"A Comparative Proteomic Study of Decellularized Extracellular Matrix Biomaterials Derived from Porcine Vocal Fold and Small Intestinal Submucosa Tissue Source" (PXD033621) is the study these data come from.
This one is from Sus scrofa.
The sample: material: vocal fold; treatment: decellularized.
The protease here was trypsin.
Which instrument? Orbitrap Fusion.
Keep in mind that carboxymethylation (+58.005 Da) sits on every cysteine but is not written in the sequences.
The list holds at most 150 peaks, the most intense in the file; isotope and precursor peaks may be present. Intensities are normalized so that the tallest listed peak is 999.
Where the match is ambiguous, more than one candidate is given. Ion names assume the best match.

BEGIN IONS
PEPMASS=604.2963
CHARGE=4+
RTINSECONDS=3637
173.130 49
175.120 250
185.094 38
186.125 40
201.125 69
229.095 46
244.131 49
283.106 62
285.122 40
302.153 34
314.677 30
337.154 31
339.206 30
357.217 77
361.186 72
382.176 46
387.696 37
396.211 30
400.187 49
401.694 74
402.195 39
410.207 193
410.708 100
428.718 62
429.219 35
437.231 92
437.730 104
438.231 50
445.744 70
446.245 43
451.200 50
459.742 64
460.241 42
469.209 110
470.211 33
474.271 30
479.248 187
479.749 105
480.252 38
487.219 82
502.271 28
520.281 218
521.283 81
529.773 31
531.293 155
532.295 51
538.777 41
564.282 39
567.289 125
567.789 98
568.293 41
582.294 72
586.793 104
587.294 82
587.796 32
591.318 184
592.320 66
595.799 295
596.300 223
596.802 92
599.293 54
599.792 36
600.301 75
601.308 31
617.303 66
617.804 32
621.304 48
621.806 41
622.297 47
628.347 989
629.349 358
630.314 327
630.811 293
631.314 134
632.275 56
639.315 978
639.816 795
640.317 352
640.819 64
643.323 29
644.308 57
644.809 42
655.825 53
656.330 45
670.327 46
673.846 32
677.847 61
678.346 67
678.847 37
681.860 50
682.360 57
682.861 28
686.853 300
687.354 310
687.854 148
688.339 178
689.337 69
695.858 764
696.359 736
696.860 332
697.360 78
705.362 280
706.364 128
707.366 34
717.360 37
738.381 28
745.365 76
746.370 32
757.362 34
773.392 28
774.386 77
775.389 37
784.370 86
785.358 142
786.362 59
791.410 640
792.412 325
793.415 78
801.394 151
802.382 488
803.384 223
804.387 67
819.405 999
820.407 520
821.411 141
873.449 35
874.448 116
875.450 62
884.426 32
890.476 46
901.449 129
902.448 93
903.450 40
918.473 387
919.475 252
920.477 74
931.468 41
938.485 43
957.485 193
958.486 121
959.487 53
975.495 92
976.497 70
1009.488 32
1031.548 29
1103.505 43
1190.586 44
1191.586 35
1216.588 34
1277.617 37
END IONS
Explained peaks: no ion series assigned
Leading candidate: unassigned
Observed mass: 2413.156 Da